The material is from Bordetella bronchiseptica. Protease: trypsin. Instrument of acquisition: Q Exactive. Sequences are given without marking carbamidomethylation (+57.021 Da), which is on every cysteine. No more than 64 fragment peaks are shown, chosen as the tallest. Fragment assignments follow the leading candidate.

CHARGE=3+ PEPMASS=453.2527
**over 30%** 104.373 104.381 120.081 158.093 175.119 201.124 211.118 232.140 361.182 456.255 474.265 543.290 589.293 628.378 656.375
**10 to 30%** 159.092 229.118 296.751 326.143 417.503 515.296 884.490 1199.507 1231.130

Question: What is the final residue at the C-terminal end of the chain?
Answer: Residue: arginine (R).

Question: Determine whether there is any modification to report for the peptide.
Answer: Modifications to report: none.

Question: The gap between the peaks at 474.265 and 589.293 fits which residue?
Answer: The gap amounts to 115.028; the matching residue is aspartate (D) at residue mass 115.027.

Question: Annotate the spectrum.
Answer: 175.119 [y1 +R] | 232.140 [y2 +G] | 361.182 [y3 +E] | 474.265 [y4 +I] | 589.293 [y5 +D] | 456.255 [b4] | 543.290 [b5 +S] | 656.375 [b6 +L] | 884.490 [b8 +LD] | 158.093 [y1-NH3] | 211.118 [b2-NH3] | 515.296 [a5] | 628.378 [a6] | 201.124 [internal SL] | 229.118 [internal ID]

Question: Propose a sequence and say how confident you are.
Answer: ARIDSLLDIEGR (99%)

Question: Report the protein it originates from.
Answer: Acetyl-coenzyme A carboxylase carboxyl transferase subunit beta (accD, A0ABR4RJ60), residues 63 to 74.

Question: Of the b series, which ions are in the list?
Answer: b4, b5, b6 and b8.

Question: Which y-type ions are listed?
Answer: y1, y2, y3, y4 and y5.

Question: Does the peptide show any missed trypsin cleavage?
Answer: The peptide has 1, after R2.